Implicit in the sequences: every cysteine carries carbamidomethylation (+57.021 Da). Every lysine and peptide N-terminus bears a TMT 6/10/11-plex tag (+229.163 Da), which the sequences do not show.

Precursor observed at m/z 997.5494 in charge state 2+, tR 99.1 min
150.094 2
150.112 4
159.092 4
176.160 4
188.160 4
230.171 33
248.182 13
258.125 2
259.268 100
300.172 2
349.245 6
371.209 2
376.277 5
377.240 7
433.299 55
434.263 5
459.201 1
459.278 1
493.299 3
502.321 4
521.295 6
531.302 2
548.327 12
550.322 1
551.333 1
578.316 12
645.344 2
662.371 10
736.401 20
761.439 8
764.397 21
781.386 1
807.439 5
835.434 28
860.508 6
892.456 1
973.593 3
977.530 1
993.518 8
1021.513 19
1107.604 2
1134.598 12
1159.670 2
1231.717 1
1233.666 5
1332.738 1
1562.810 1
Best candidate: FGSGWAWLVVNN(deam)GK
Estimated confidence: near certain, 99%
Runners-up: none close
PTMs: deamidation on N12
Elemental formula: C89[13C]8H142N20[15N]2O23
Theoretical neutral mass: 1993.0827 Da
Bonds covered: 13 of 13
Protein match: Superoxide dismutase [Mn] (sodA, P54375)
Position in protein: 127-140
Organism: Bacillus subtilis
Stretches of unproven order: none
Assignments: 159.092 -> imm. W, 230.171 -> intact tag, 258.125 -> int. WA, 300.172 -> int. WL, 349.245 -> a1, 371.209 -> int. AWL, 376.277 -> y1, 377.240 -> b1, 433.299 -> y2, 434.263 -> b2, 493.299 -> a3, 521.295 -> b3, 531.302 -> y3-NH3, 548.327 -> y3, 550.322 -> a4, 578.316 -> b4, 645.344 -> y4-NH3, 662.371 -> y4, 736.401 -> a5, 761.439 -> y5, 764.397 -> b5, 807.439 -> a6, 835.434 -> b6, 860.508 -> y6, 973.593 -> y7, 993.518 -> a7, 1021.513 -> b7, 1134.598 -> b8, 1159.670 -> y8, 1233.666 -> b9, 1332.738 -> b10

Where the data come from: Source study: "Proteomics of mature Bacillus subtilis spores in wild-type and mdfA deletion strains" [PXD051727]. Sampled organism(s): Bacillus subtilis PY79. Recorded for this sample: strain: PY79; material: mature spores; extract: high pH reversed-phase peptide fraction; fraction: 8. Cleaved with trypsin. Mass spectrometer used: Orbitrap Fusion.